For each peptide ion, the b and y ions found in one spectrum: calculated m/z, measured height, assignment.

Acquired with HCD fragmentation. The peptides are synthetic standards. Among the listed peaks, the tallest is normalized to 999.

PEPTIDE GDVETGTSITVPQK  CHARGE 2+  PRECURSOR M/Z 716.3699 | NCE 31
picco 147.1128 int. 110 [y1] | picco 173.0557 int. 30 [b2] | picco 272.1241 int. 160 [b3] | picco 275.1714 int. 40 [y2] | picco 372.2242 int. 999 [y3] | picco 401.1667 int. 60 [b4] | picco 471.2926 int. 80 [y4] | picco 502.2144 int. 40 [b5] |
picco 572.3402 int. 90 [y5] | picco 685.4243 int. 30 [y6] | picco 772.4564 int. 100 [y7] | picco 873.5040 int. 70 [y8] | picco 930.5255 int. 230 [y9] | picco 1031.5731 int. 200 [y10] | picco 1160.6157 int. 60 [y11]

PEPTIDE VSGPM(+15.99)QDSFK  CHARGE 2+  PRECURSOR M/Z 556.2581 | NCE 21
picco 147.1128 int. 30 [y1] | picco 187.1077 int. 140 [b2] | picco 294.1812 int. 20 [y2] | picco 381.2133 int. 50 [y3] | picco 434.6971 int. 190 [y7(2+)] | picco 463.2078 int. 999 [y8(2+)] | picco 488.2173 int. 10 [b5] | picco 496.2402 int. 20 [y4] |
picco 506.7238 int. 679 [y9(2+)] | picco 624.2988 int. 30 [y5] | picco 731.3029 int. 20 [b7] | picco 771.3342 int. 20 [y6] | picco 868.3869 int. 50 [y7] | picco 925.4084 int. 220 [y8] | picco 965.4033 int. 10 [b9] | picco 1012.4404 int. 80 [y9]

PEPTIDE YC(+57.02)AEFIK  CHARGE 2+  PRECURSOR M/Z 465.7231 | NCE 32
picco 147.1128 int. 699 [y1] | picco 260.1969 int. 330 [y2] | picco 324.1013 int. 210 [b2] | picco 384.1915 int. 100 [y6(2+)] | picco 395.1384 int. 50 [b3] | picco 407.2653 int. 310 [y3] | picco 524.1810 int. 70 [b4] | picco 536.3079 int. 210 [y4] |
picco 607.3450 int. 999 [y5] | picco 767.3756 int. 939 [y6]

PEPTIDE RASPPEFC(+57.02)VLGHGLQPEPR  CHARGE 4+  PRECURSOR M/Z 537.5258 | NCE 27
picco 175.1190 int. 67 [y1] | picco 206.6188 int. 54 [b4(2+)] | picco 249.6372 int. 108 [y4(2+)] | picco 255.1452 int. 122 [b5(2+)] | picco 272.1717 int. 338 [y2] | picco 315.1775 int. 243 [b3] | picco 319.6665 int. 81 [b6(2+)] | picco 393.2007 int. 122 [b7(2+)] |
picco 401.2143 int. 27 [y3] | picco 412.2303 int. 135 [b4] | picco 454.9031 int. 67 [y12(3+)] | picco 467.2487 int. 122 [y8(2+)] | picco 473.2160 int. 122 [b8(2+)] | picco 495.7594 int. 216 [y9(2+)] | picco 498.2671 int. 675 [y4] | picco 503.9259 int. 108 [y13(3+)] |
picco 522.7502 int. 54 [b9(2+)] | picco 552.3015 int. 472 [y10(2+)] | picco 601.8356 int. 635 [y11(2+)] | picco 626.3256 int. 95 [y5] | picco 638.3256 int. 999 [b6] | picco 664.3317 int. 40 [y18(3+)] | picco 676.3324 int. 40 [b12(2+)] | picco 681.8510 int. 621 [y12(2+)] |
picco 704.8431 int. 162 [b13(2+)] | picco 755.3852 int. 351 [y13(2+)] | picco 761.3852 int. 162 [b14(2+)] | picco 785.3940 int. 257 [b7] | picco 796.4312 int. 175 [y7] | picco 819.9065 int. 95 [y14(2+)] | picco 825.4145 int. 40 [b15(2+)] | picco 868.4329 int. 40 [y15(2+)] |
picco 945.4247 int. 67 [b8] | picco 990.5115 int. 81 [y9] | picco 1044.4932 int. 27 [b9] | picco 1103.5956 int. 27 [y10]

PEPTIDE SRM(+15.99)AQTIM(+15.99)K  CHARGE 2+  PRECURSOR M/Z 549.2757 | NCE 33
picco 147.1128 int. 459 [y1] | picco 244.1404 int. 81 [b2] | picco 294.1482 int. 999 [y2] | picco 346.1632 int. 216 [b6(2+)] | picco 402.7053 int. 54 [b7(2+)] | picco 407.2323 int. 81 [y3] | picco 508.2799 int. 324 [y4] | picco 590.2715 int. 270 [b5] |
picco 636.3385 int. 54 [y5] | picco 691.3192 int. 594 [b6] | picco 804.4033 int. 810 [b7] | picco 951.4387 int. 162 [b8]

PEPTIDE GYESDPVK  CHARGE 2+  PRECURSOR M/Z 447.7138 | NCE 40
picco 147.1128 int. 450 [y1] | picco 221.0921 int. 140 [b2] | picco 246.1812 int. 180 [y2] | picco 343.2340 int. 999 [y3] | picco 458.2609 int. 80 [y4] | picco 545.2930 int. 150 [y5] | picco 674.3356 int. 320 [y6]

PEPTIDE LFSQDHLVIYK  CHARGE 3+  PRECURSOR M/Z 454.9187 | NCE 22
picco 147.1128 int. 30 [y1] | picco 261.1598 int. 100 [b2] | picco 310.1761 int. 40 [y2] | picco 423.2602 int. 20 [y3] | picco 444.2529 int. 10 [y7(2+)] | picco 508.2822 int. 20 [y8(2+)] | picco 522.3286 int. 20 [y4] | picco 551.7982 int. 999 [y9(2+)] |
picco 625.3324 int. 539 [y10(2+)] | picco 635.4127 int. 20 [y5] | picco 772.4716 int. 10 [y6] | picco 887.4985 int. 30 [y7] | picco 940.4887 int. 20 [b8]

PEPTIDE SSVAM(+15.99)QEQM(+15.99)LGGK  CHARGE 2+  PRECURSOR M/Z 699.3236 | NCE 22
picco 147.1128 int. 70 [y1] | picco 175.0713 int. 40 [b2] | picco 204.1343 int. 220 [y2] | picco 261.1557 int. 599 [y3] | picco 274.1397 int. 170 [b3] | picco 345.1768 int. 290 [b4] | picco 374.2398 int. 280 [y4] | picco 492.2122 int. 200 [b5] |
picco 521.2752 int. 210 [y5] | picco 527.2388 int. 260 [y9(2+)] | picco 562.7574 int. 999 [y10(2+)] | picco 612.2916 int. 839 [y11(2+)] | picco 620.2708 int. 170 [b6] | picco 649.3338 int. 290 [y6] | picco 655.8076 int. 90 [y12(2+)] | picco 749.3134 int. 170 [b7] |
picco 778.3763 int. 390 [y7] | picco 877.3720 int. 100 [b8] | picco 906.4349 int. 519 [y8] | picco 1024.4073 int. 170 [b9] | picco 1053.4703 int. 490 [y9] | picco 1124.5074 int. 490 [y10] | picco 1137.4915 int. 300 [b10] | picco 1194.5129 int. 120 [b11] |
picco 1223.5759 int. 20 [y11] | picco 1251.5344 int. 60 [b12]

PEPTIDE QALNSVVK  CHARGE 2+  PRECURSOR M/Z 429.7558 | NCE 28
picco 147.1128 int. 839 [y1] | picco 200.1030 int. 130 [b2] | picco 246.1812 int. 589 [y2] | picco 273.6659 int. 10 [y5(2+)] | picco 313.1870 int. 50 [b3] | picco 330.2080 int. 190 [y6(2+)] | picco 345.2496 int. 130 [y3] | picco 365.7265 int. 20 [y7(2+)] |
picco 432.2816 int. 579 [y4] | picco 546.3246 int. 999 [y5] | picco 659.4086 int. 619 [y6] | picco 712.3988 int. 20 [b7] | picco 730.4457 int. 180 [y7]

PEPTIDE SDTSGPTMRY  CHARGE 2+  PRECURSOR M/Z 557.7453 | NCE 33
picco 182.0812 int. 200 [y1] | picco 203.0663 int. 440 [b2] | picco 304.1139 int. 130 [b3] | picco 334.1653 int. 190 [y5(2+)] | picco 338.1823 int. 90 [y2] | picco 362.6760 int. 40 [y6(2+)] | picco 406.1920 int. 30 [y7(2+)] | picco 448.1674 int. 10 [b5] |
picco 456.7158 int. 20 [y8(2+)] | picco 469.2228 int. 120 [y3] | picco 570.2704 int. 120 [y4] | picco 667.3232 int. 689 [y5] | picco 724.3447 int. 999 [y6] | picco 811.3767 int. 689 [y7] | picco 912.4244 int. 270 [y8] | picco 1027.4513 int. 20 [y9]